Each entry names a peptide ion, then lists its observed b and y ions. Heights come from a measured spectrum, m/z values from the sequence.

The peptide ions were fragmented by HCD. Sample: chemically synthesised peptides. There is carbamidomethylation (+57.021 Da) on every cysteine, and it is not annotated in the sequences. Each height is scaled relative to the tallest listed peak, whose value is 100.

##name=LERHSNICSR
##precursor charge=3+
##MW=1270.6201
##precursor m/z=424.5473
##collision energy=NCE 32
MZ & Relative & assignment \\
175.119 & 100 & y1 \\
262.151 & 25 & y2 \\
312.167 & 12 & b5^2+ \\
369.188 & 45 & b6^2+ \\
399.235 & 10 & b3 \\
422.182 & 77 & y3 \\
515.254 & 12 & y8^2+ \\
535.266 & 37 & y4 \\
536.294 & 17 & b4 \\
579.775 & 45 & y9^2+ \\
649.309 & 13 & y5 \\
736.341 & 17 & y6 \\
737.369 & 26 & b6 \\
END

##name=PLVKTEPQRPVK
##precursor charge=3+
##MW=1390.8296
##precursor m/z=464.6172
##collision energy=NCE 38
MZ & Relative & assignment \\
147.113 & 62 & y1 \\
211.144 & 76 & b2 \\
310.213 & 15 & b3 \\
362.727 & 28 & y6^2+ \\
541.819 & 19 & y9^2+ \\
591.354 & 15 & y10^2+ \\
724.446 & 100 & y6 \\
853.489 & 25 & y7 \\
954.537 & 67 & y8 \\
1082.632 & 16 & y9 \\
END

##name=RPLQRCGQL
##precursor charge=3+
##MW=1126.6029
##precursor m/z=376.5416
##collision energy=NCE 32
MZ & Relative & assignment \\
132.102 & 48 & y1 \\
254.161 & 100 & b2 \\
326.206 & 38 & b5^2+ \\
367.245 & 43 & b3 \\
406.221 & 22 & b6^2+ \\
434.732 & 100 & b7^2+ \\
495.304 & 21 & b4 \\
498.761 & 50 & b8^2+ \\
868.457 & 6 & b7 \\
END

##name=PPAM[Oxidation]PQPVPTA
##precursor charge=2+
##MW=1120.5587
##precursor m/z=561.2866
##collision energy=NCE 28
MZ & Relative & assignment \\
191.103 & 6 & y2 \\
288.155 & 98 & y3 \\
413.185 & 4 & b4 \\
638.297 & 32 & b6 \\
735.349 & 2 & b7 \\
834.418 & 100 & b8 \\
END

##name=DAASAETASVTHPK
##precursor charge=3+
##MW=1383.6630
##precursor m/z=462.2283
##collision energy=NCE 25
MZ & Relative & assignment \\
147.113 & 12 & y1 \\
187.071 & 50 & b2 \\
244.166 & 10 & y2 \\
258.108 & 9 & b3 \\
334.690 & 5 & y6^2+ \\
345.140 & 4 & b4 \\
381.224 & 4 & y3 \\
420.732 & 5 & y8^2+ \\
482.272 & 12 & y4 \\
485.254 & 10 & y9^2+ \\
520.772 & 19 & y10^2+ \\
564.288 & 60 & y11^2+ \\
581.341 & 5 & y5 \\
599.807 & 100 & y12^2+ \\
635.325 & 5 & y13^2+ \\
668.373 & 21 & y6 \\
739.410 & 10 & y7 \\
840.457 & 13 & y8 \\
969.500 & 4 & y9 \\
END

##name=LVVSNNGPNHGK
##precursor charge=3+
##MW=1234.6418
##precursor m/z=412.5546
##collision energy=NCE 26
MZ & Relative & assignment \\
147.113 & 6 & y1 \\
204.134 & 13 & y2 \\
213.160 & 38 & b2 \\
341.193 & 9 & y3 \\
419.202 & 16 & y8^2+ \\
462.718 & 69 & y9^2+ \\
512.252 & 100 & y10^2+ \\
552.289 & 16 & y5 \\
561.786 & 22 & y11^2+ \\
609.310 & 29 & y6 \\
723.353 & 18 & y7 \\
837.396 & 26 & y8 \\
924.428 & 29 & y9 \\
END

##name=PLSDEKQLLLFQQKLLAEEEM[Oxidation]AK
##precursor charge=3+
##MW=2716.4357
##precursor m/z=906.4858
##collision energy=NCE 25
MZ & Relative & assignment \\
147.113 & 21 & y1 \\
211.144 & 64 & b2 \\
218.150 & 18 & y2 \\
298.176 & 29 & b3 \\
365.185 & 20 & y3 \\
413.203 & 46 & b4 \\
494.228 & 21 & y4 \\
542.246 & 35 & b5 \\
569.329 & 15 & b10^2+ \\
589.310 & 42 & y10^2+ \\
623.271 & 26 & y5 \\
642.864 & 8 & b11^2+ \\
653.340 & 12 & y11^2+ \\
670.341 & 32 & b6 \\
706.893 & 22 & b12^2+ \\
717.369 & 23 & y12^2+ \\
752.313 & 43 & y6 \\
770.922 & 33 & b13^2+ \\
790.903 & 40 & y13^2+ \\
798.399 & 21 & b7 \\
823.350 & 100 & y7 \\
834.970 & 50 & b14^2+ \\
847.445 & 37 & y14^2+ \\
891.512 & 97 & b15^2+ \\
903.987 & 31 & y15^2+ \\
911.483 & 34 & b8 \\
936.434 & 92 & y8 \\
948.054 & 69 & b16^2+ \\
960.529 & 14 & y16^2+ \\
983.572 & 33 & b17^2+ \\
1024.558 & 89 & y17^2+ \\
1024.567 & 89 & b9 \\
1048.094 & 19 & b18^2+ \\
1049.518 & 80 & y9 \\
1088.606 & 31 & y18^2+ \\
1137.651 & 36 & b10 \\
1153.127 & 25 & y19^2+ \\
1177.613 & 41 & y10 \\
1210.641 & 21 & y20^2+ \\
1254.157 & 66 & y21^2+ \\
1284.720 & 28 & b11 \\
1286.172 & 16 & b22^2+ \\
1305.672 & 22 & y11 \\
1412.778 & 18 & b12 \\
1540.837 & 11 & b13 \\
END

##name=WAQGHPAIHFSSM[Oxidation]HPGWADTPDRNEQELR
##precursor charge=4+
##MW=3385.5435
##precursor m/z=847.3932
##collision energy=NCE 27
MZ & Relative & assignment \\
175.119 & 13 & y1 \\
258.124 & 7 & b2 \\
288.203 & 20 & y2 \\
386.182 & 6 & b3 \\
472.749 & 10 & y7^2+ \\
580.263 & 36 & b5 \\
629.313 & 100 & y10^2+ \\
748.353 & 9 & b7 \\
802.365 & 15 & b14^2+ \\
815.384 & 17 & y13^2+ \\
842.712 & 17 & y21^3+ \\
843.895 & 56 & y14^2+ \\
861.437 & 13 & b8 \\
892.422 & 73 & y15^2+ \\
936.437 & 41 & y24^3+ \\
960.951 & 10 & y16^2+ \\
1001.130 & 10 & y26^3+ \\
1034.469 & 20 & y17^2+ \\
1065.474 & 29 & b19^2+ \\
1121.501 & 9 & y19^2+ \\
END

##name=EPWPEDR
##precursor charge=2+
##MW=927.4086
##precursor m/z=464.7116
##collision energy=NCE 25
MZ & Relative & assignment \\
175.119 & 4 & y1 \\
227.103 & 2 & b2 \\
258.624 & 19 & y4^2+ \\
290.146 & 7 & y2 \\
351.664 & 10 & y5^2+ \\
400.190 & 3 & y6^2+ \\
413.182 & 1 & b3 \\
419.188 & 6 & y3 \\
516.241 & 100 & y4 \\
702.321 & 18 & y5 \\
799.373 & 1 & y6 \\
END

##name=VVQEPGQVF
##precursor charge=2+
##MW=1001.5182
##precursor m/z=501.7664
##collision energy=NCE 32
MZ & Relative & assignment \\
166.086 & 100 & y1 \\
199.144 & 19 & b2 \\
265.155 & 25 & y2 \\
327.203 & 26 & b3 \\
456.245 & 40 & b4 \\
547.287 & 13 & y5 \\
610.320 & 9 & b6 \\
738.378 & 40 & b7 \\
837.446 & 6 & b8 \\
END

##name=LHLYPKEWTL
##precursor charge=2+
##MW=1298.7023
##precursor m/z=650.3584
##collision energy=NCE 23
MZ & Relative & assignment \\
132.102 & 3 & y1 \\
233.150 & 11 & y2 \\
251.150 & 100 & b2 \\
364.234 & 55 & b3 \\
419.229 & 3 & y3 \\
441.248 & 1 & b7^2+ \\
525.287 & 1 & y8^2+ \\
527.298 & 30 & b4 \\
534.287 & 9 & b8^2+ \\
548.271 & 1 & y4 \\
584.811 & 27 & b9^2+ \\
593.816 & 46 & y9^2+ \\
624.350 & 2 & b5 \\
676.366 & 3 & y5 \\
752.445 & 2 & b6 \\
773.419 & 48 & y6 \\
881.488 & 4 & b7 \\
936.483 & 42 & y7 \\
1049.567 & 65 & y8 \\
1067.567 & 10 & b8 \\
1168.615 & 3 & b9 \\
1186.625 & 1 & y9 \\
END

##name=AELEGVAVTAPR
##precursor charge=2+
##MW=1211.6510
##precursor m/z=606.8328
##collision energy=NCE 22
MZ & Relative & assignment \\
175.119 & 1 & y1 \\
201.087 & 42 & b2 \\
272.172 & 21 & y2 \\
314.171 & 32 & b3 \\
343.209 & 28 & y3 \\
385.730 & 1 & y8^2+ \\
443.214 & 28 & b4 \\
444.257 & 44 & y4 \\
450.251 & 3 & y9^2+ \\
500.235 & 10 & b5 \\
506.793 & 60 & y10^2+ \\
543.325 & 39 & y5 \\
571.314 & 14 & y11^2+ \\
599.304 & 36 & b6 \\
614.362 & 100 & y6 \\
670.341 & 16 & b7 \\
713.430 & 13 & y7 \\
769.409 & 12 & b8 \\
770.452 & 59 & y8 \\
870.457 & 6 & b9 \\
899.495 & 29 & y9 \\
941.494 & 2 & b10 \\
1012.579 & 13 & y10 \\
1038.547 & 1 & b11 \\
END

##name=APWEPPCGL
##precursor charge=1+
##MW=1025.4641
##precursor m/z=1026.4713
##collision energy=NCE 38
MZ & Relative & assignment \\
169.097 & 14 & b2 \\
349.154 & 27 & y3 \\
355.176 & 7 & b3 \\
446.207 & 61 & y4 \\
484.219 & 6 & b4 \\
543.260 & 100 & y5 \\
END